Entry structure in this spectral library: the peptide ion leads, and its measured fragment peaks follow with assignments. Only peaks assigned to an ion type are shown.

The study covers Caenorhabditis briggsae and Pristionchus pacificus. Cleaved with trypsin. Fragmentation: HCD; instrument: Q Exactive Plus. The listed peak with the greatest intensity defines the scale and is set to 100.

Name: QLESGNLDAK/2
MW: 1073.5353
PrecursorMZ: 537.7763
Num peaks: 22
84.045 18 imm. E-H2O
84.081 19 imm. K-NH3
86.097 38 imm. L/I
101.071 15 a1
102.056 38 imm. E
129.103 43 y1-H2O
130.086 15 y1-NH3
147.113 36 y1
201.124 54 y2-NH3
214.155 35 a2
218.150 42 y2
224.140 12 b2-H2O
225.123 22 b2-NH3
229.118 28 internal LD
242.150 10 b2
333.176 14 y3
528.775 100 p-H2O(2+)
617.327 15 y6
704.355 42 y7
815.391 11 y8-H2O
833.403 29 y8
839.389 17 b8-H2O
Reliability: very high

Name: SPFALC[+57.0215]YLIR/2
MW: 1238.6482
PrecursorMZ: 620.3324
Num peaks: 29
86.097 44 imm. L/I
120.081 100 imm. F
136.076 4 imm. Y
157.097 80 a2
175.119 31 y1
185.092 72 b2
191.118 13 internal FA-CO
217.133 21 internal PF-CO
219.113 15 internal FA
245.129 19 internal PF
288.204 13 y2
314.150 18 b3-H2O
316.166 17 internal PFA
332.161 45 b3
375.202 10 a4
385.188 5 b4-H2O
401.291 6 y3
403.198 39 b4
419.235 4 y6(2+)
488.289 9 a5
516.279 9 b5
528.293 6 y8(2+)
564.352 21 y4
576.816 41 y9(2+)
611.329 5 p-H2O(2+)
724.381 76 y5
837.466 82 y6
908.502 91 y7
1055.571 60 y8
Reliability: very high

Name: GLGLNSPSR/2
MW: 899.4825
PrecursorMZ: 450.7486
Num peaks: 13
70.066 39 imm. P
86.097 100 imm. L/I
87.056 5 imm. N
143.118 83 a2
171.113 32 b2
175.119 12 y1
228.135 26 b3
359.204 9 y3
441.743 5 p-H2O(2+)
446.236 15 y4
560.279 40 y5
673.359 7 y6
730.384 47 y7
Reliability: very high